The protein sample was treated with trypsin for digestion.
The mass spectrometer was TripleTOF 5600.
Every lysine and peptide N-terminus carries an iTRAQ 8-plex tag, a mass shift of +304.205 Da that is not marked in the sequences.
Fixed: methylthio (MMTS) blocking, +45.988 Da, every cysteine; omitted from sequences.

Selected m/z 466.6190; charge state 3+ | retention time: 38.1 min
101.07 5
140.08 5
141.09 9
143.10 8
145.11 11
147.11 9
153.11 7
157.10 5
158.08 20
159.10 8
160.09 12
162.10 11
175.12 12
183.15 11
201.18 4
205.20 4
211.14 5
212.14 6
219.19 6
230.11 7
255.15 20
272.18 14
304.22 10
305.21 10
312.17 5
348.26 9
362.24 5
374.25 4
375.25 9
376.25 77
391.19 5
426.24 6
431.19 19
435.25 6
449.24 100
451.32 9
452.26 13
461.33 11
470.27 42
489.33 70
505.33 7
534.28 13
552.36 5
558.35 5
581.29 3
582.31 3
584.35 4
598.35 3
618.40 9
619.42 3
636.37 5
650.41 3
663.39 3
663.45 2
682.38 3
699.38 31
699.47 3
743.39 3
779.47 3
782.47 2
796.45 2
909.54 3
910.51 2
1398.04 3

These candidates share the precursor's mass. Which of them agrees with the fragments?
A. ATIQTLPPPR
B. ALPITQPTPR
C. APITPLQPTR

B - ALPITQPTPR. Matched fragment ions of the b and y series: 3 for A, 7 for B and 2 for C.

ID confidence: 99%
Peak identities: y1 = 175.12, y2 = 272.18, y4 = 470.27, y6 = 699.38, b1 = 376.25, b2 = 489.33, b4 = 699.47, y2-NH3 = 255.15, y4-H2O = 452.26, a1 = 348.26, a2 = 461.33, int(TQ) = 230.11, Q immonium = 101.07, cleaved tag = 305.21